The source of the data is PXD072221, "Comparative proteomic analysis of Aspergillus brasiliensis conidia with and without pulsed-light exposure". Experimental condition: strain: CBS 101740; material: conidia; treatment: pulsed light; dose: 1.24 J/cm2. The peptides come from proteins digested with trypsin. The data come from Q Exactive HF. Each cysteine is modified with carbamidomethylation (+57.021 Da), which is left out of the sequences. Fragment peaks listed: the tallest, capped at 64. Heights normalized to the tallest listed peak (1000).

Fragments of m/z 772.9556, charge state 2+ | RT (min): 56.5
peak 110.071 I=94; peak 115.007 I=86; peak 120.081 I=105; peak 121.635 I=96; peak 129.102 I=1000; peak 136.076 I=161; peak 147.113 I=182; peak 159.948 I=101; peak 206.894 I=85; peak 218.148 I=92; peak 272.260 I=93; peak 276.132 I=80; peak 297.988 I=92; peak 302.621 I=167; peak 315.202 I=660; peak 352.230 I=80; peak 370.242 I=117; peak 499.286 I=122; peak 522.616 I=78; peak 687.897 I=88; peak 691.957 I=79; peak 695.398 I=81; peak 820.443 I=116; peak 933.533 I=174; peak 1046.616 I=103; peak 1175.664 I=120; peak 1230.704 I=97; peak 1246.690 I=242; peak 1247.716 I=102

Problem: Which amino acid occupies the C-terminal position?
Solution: Lysine [K].

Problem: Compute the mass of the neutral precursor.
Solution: A neutral mass of 1543.897 Da follows from (m/z − 1.00728) × 2.

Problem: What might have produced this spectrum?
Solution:
- GLKAEILTQYLPAK	almost certain, 99%

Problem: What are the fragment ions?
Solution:
129.102,y1-H2O
136.076,Y immonium
147.113,y1
218.148,y2
315.202,y3
352.230,b4-H2O
370.242,b4
499.286,b5
687.897,y12 2+
820.443,y7
933.533,y8
1046.616,y9
1175.664,y10
1230.704,b11
1246.690,y11